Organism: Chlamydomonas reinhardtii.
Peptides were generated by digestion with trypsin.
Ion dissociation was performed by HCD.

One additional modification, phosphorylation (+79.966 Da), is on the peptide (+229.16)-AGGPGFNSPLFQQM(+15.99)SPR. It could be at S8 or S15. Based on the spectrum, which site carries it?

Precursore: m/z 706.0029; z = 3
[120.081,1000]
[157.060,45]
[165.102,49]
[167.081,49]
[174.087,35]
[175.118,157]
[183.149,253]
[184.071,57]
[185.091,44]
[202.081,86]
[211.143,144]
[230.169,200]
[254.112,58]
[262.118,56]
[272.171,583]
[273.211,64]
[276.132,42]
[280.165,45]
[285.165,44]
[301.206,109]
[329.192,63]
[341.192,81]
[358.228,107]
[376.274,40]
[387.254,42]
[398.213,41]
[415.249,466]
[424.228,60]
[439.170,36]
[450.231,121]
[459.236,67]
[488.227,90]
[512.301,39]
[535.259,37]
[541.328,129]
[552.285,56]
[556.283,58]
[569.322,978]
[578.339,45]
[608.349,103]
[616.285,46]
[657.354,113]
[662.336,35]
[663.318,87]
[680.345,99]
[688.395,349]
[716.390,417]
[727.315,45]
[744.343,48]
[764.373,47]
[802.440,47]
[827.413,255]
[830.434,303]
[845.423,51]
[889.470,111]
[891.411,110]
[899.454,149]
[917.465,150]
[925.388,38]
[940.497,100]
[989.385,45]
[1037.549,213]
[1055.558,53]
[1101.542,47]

The modification is assigned to S15: (+229.16)-AGGPGFNSPLFQQM(+15.99)S(+79.97)PR. A fit to y3 at 439.170, b8 at 917.465 and y7 at 989.385 is obtained with S15 and not with S8.

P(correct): 99%
Marked peaks: [(120.081, "immonium F"), (569.322, "b5"), (272.171, "y2"), (415.249, "b3"), (716.390, "b6"), (688.395, "a6"), (830.434, "b7"), (183.149, "internal PL-CO"), (230.169, "cleaved tag"), (175.118, "y1"), (917.465, "b8"), (899.454, "b8-H2O"), (211.143, "internal PL"), (541.328, "a5"), (889.470, "a8"), (891.411, "y7-H3PO4"), (301.206, "b1"), (358.228, "b2"), (488.227, "y4-H3PO4"), (202.081, "internal NS"), (341.192, "y3-H3PO4"), (273.211, "a1"), (184.071, "internal NS-H2O"), (262.118, "internal FN"), (167.081, "internal SP-H2O"), (744.343, "y6-H3PO4"), (1101.542, "y9-H3PO4"), (802.440, "a7"), (616.285, "y5-H3PO4"), (989.385, "y7"), (185.091, "internal SP"), (387.254, "a3"), (276.132, "internal FQ"), (512.301, "b4"), (925.388, "y7-CH4SO"), (439.170, "y3"), (174.087, "internal NS-CO")]